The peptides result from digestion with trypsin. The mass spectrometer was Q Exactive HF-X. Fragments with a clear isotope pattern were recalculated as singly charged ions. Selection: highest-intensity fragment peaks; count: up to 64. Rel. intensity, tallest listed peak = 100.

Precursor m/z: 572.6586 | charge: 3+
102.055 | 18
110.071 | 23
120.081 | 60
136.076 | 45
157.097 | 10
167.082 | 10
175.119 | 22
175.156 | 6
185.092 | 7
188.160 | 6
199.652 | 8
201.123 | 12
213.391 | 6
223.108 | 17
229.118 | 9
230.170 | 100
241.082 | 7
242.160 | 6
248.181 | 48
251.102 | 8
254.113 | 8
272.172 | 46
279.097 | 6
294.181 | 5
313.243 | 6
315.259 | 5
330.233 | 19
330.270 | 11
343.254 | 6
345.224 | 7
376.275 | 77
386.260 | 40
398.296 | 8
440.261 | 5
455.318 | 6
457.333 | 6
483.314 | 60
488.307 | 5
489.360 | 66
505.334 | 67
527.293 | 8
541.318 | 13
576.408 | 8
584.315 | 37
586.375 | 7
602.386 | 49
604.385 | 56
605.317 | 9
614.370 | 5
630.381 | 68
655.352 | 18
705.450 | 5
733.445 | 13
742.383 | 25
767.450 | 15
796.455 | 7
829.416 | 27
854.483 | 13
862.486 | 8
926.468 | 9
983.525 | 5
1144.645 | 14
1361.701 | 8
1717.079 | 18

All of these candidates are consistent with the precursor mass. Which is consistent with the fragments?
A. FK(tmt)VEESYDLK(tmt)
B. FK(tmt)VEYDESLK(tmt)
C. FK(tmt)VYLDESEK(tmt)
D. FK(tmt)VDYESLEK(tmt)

It's A: FK(tmt)VEESYDLK(tmt). In terms of matched b and y ions, the counts are 9 for A, 5 for B, 3 for C and 2 for D.

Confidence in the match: near certain, 99%
Assignments: 102.06 [immonium E] | 120.08 [immonium F] | 136.08 [immonium Y] | 230.17 [cleaved tag] | 294.18 [y3-NH3^2] | 376.28 [y1] | 488.31 [b2-NH3] | 489.36 [y2] | 505.33 [b2] | 576.41 [a3] | 586.38 [y3-H2O] | 604.39 [y3] | 705.45 [a4] | 733.45 [b4] | 767.45 [y4] | 854.48 [y5] | 862.49 [b5] | 983.53 [y6]